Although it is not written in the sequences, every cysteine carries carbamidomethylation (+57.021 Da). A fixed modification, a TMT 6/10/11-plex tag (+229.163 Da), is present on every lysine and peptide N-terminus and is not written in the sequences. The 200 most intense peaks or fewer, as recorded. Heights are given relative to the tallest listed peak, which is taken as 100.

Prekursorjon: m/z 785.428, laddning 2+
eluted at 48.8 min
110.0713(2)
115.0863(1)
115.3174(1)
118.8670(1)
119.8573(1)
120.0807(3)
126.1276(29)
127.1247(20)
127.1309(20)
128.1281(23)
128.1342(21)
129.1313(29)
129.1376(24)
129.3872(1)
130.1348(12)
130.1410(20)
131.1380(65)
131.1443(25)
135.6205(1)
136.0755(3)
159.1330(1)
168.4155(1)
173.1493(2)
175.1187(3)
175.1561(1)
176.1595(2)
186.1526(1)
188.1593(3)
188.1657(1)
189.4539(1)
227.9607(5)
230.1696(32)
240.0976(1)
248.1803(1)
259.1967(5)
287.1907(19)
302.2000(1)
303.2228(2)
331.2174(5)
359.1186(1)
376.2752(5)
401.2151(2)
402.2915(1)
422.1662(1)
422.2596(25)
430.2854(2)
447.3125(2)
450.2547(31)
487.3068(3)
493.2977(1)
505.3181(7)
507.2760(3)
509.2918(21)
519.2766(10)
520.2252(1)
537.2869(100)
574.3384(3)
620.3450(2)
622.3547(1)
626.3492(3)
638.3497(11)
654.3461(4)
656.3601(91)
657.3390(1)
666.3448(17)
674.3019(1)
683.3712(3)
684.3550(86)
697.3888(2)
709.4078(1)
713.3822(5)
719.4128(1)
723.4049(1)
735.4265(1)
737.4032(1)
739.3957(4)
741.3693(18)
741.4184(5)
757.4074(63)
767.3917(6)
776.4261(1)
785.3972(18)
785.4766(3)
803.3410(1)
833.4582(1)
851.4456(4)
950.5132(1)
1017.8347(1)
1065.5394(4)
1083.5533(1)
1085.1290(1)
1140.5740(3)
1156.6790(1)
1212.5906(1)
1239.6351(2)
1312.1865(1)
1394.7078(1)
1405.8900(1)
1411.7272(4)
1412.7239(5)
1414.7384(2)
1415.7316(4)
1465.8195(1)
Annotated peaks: y1 376.2752 | y2 505.3181 | y3 620.3450 | y4 719.4128 | y5 833.4582 | y7 1083.5533 | y8 1140.5740 | y9 1239.6351 | b1 331.2174 | b2 430.2854 | b3 487.3068 | b4 574.3384 | b5 737.4032 | b6 851.4456 | b7 950.5132 | b8 1065.5394 | a1 303.2228 | a2 402.2915 | a5 709.4078 | precursor-H2O++ 776.4261 | Y immonium 136.0755 | cleaved tag 230.1696 | tag reporter 126.1276 | tag reporter 127.1247 | tag reporter 127.1309 | tag reporter 128.1281 | tag reporter 128.1342 | tag reporter 129.1313 | tag reporter 129.1376 | tag reporter 130.1348 | tag reporter 130.1410 | tag reporter 131.1380 | tag reporter 131.1443
Leading candidate: TVGSYNVDEK
Assignment confidence: good, 90%
Elemental formula: C63[13C]8H114N14[15N]2O23
Calculated mass: 1568.8452 Da
Intensity explained: 38%
Bond coverage: 9 of 9
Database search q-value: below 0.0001
Protein match: UV excision repair protein RAD23 (Rad23, Q9XZE0)
Residues: 57-66
Neutral mass: 1568.841 Da

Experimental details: Organism(s): Drosophila melanogaster. Recorded for this sample: material: embryos; time: 18-24 h after egg laying; extract: anti-HA immunoprecipitation; mixed conditions: BRWD3-HA IP and Oregon-R control IP, 3 replicates each. Protease: trypsin. MS2 spectra: HCD, acquired on Orbitrap Fusion.